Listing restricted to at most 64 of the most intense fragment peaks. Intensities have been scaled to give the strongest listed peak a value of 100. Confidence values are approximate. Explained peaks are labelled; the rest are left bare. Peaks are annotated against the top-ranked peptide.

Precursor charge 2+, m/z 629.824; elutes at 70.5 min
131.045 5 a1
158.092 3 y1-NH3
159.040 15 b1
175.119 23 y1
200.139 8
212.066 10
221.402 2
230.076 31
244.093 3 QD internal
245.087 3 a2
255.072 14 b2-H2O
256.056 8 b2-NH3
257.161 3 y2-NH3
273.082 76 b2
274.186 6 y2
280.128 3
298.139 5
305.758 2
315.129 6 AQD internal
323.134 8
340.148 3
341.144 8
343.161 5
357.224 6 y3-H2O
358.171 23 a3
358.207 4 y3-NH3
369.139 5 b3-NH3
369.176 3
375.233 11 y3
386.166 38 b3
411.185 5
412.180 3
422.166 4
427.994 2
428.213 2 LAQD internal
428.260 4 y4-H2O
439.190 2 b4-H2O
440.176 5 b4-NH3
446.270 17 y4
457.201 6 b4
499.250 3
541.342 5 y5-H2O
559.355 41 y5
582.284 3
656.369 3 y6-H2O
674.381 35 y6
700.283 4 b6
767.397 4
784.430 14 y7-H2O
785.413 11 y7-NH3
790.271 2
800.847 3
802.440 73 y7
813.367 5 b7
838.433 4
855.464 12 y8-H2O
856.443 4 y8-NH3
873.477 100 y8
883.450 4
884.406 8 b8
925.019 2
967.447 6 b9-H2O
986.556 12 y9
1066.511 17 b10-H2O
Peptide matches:
#1 [Carbamyl]-DNLAQDLATVR (0.99)
Formula: C51H87N17O20
Intensity explained: 83%
Protein match: Glial fibrillary acidic protein (GFAP, P14136)
Location: 142-152
Taxon: Homo sapiens
Order taken from the database: none

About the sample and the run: The sample under study is from Homo sapiens. Recorded for this sample: clinical group: histologically normal; time: adult; material: spinal cord; extract: basic reversed-phase peptide fractionation; method: basic reversed-phase fractionation, LTQ Orbitrap Elite; fraction: 23. The peptides come from proteins digested with trypsin. Dissociation method: HCD.